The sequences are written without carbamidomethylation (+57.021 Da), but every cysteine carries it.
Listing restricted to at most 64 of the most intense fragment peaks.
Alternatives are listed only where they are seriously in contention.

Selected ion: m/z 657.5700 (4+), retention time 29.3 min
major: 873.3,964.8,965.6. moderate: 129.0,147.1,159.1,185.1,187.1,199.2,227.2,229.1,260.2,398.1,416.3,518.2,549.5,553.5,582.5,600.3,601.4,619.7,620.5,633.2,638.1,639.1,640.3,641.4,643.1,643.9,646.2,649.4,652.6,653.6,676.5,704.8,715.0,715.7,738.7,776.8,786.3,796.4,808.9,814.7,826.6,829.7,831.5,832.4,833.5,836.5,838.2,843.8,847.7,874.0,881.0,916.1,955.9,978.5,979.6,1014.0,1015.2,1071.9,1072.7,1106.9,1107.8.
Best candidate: VSNNADVPHSQEKDKFPTDEELK [99%]
Mods: none | Chemical formula: C112H175N31O42 | Calculated monoisotopic mass: 2626.2511 Da | Intensity explained: 34% | Bonds covered: 14 of 22 | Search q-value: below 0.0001 | Protein match: Myosin F (TGME49_278870, A0A125YRU2) | Position in protein: 1096-1118 | Precursor neutral mass: 2626.251 Da
Interpreted peaks: {"y16²⁺": 964.8, "y7": 831.5, "y22³⁺": 843.8, "y14²⁺": 847.7, "a2": 159.1, "y18²⁺": 1071.9, "y18³⁺": 715.0, "y19³⁺": 738.7, "y2": 260.2, "y8": 978.5, "b2": 187.1, "b6": 601.4, "y17²⁺": 1014.0, "y1": 147.1, "y15²⁺": 916.1, "y7²⁺": 416.3, "b4-NH3": 398.1, "y4": 518.2, "y5": 633.2, "y8 13C": 979.6}

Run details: Derived from Toxoplasma gondii. The digesting enzyme was trypsin. MS/MS acquired on Orbitrap Eclipse. Expect fragment mass errors of up to 0.5 m/z.